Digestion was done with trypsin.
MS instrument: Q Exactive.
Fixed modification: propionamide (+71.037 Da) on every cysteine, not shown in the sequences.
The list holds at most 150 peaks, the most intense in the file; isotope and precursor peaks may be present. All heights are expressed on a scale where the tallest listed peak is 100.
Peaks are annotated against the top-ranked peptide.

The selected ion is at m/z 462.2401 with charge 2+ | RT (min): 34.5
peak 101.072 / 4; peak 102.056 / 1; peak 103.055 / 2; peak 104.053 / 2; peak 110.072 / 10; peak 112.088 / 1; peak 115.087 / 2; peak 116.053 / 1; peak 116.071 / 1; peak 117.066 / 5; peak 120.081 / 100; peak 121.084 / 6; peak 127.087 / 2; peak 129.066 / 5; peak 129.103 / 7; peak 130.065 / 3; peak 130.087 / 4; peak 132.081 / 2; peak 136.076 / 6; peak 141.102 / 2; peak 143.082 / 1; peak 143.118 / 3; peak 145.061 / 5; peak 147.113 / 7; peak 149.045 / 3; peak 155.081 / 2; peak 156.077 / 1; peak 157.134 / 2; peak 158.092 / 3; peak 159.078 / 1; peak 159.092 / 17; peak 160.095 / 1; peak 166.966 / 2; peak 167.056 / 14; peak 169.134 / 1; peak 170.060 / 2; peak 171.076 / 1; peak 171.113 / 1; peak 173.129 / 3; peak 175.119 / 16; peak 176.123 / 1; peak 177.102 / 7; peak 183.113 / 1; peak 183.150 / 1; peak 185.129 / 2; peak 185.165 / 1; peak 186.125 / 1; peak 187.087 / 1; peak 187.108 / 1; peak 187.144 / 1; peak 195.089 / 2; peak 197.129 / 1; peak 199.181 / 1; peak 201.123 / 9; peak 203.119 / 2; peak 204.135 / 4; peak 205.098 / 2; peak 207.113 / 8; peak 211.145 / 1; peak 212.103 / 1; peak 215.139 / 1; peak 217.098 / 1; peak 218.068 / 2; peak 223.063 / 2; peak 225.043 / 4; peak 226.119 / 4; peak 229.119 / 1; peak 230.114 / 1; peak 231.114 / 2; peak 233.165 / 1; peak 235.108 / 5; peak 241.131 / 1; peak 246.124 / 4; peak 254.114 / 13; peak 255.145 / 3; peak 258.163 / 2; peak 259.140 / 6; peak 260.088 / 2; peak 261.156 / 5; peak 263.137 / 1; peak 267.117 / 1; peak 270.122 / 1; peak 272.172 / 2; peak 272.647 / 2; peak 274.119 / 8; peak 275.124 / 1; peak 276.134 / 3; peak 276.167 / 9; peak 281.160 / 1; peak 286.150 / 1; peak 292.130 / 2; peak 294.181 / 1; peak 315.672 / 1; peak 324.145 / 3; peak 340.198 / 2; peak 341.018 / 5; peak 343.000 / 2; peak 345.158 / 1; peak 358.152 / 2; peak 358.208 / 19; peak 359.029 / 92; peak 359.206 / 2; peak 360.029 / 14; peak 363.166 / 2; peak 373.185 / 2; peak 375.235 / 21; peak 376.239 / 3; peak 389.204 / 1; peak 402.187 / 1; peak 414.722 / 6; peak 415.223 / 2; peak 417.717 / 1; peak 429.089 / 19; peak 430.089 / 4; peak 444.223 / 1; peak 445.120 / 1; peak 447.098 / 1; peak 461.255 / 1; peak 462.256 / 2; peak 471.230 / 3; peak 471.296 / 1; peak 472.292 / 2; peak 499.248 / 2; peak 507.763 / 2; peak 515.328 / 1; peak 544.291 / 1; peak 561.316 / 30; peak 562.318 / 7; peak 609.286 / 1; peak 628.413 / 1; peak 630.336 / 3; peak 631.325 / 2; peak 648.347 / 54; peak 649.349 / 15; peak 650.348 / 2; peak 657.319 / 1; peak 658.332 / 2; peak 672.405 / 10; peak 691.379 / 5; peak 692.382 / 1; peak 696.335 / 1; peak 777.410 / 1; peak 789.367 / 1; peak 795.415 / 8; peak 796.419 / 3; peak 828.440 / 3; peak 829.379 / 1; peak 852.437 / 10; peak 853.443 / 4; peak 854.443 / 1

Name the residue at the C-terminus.
Arginine [R].

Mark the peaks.
y1 = 175.119; y2 = 276.167; y3 = 375.235; y4 = 561.316; y4++ = 281.160; y5 = 648.347; y6 = 795.415; y7 = 852.437; b2 = 129.066; b3 = 276.134; b4 = 363.166; y1-NH3 = 158.092; y2-NH3 = 259.140; y3-NH3 = 358.208; y4-NH3 = 544.291; y4-NH3++ = 272.647; y5-H2O = 630.336; y5-NH3 = 631.325; y5-H2O++ = 315.672; y6-H2O = 777.410; y6-H2O++ = 389.204; y7-H2O++ = 417.717; b4-H2O = 345.158; a2 = 101.072; internal VT-CO = 173.129; internal GF-CO = 177.102; internal VT-H2O = 183.113; internal VT = 201.123; internal GF = 205.098; internal FS-CO = 207.113; internal FS-H2O = 217.098; internal FS = 235.108; internal SW-CO = 246.124; internal SW = 274.119; internal GFS = 292.130; internal SWV = 373.185; Imm-R-NH3 = 112.088; Imm-F = 120.081; Imm-W = 159.092; Imm-F M+1 = 121.084; Imm-W M+1 = 160.095; y1 M+1 = 176.123; internal SW M+1 = 275.124; y3 M+1 = 376.239; y4 M+1 = 562.318; y5 M+1 = 649.349; y5 M+2 = 650.348; y6 M+1 = 796.419; y7 M+1 = 853.443; y7 M+2 = 854.443

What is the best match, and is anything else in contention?
AGFSWVTR (confidence 99%)

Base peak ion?
The peak at m/z 120.081 comes from Imm-F, that is, the immonium ion of phenylalanine.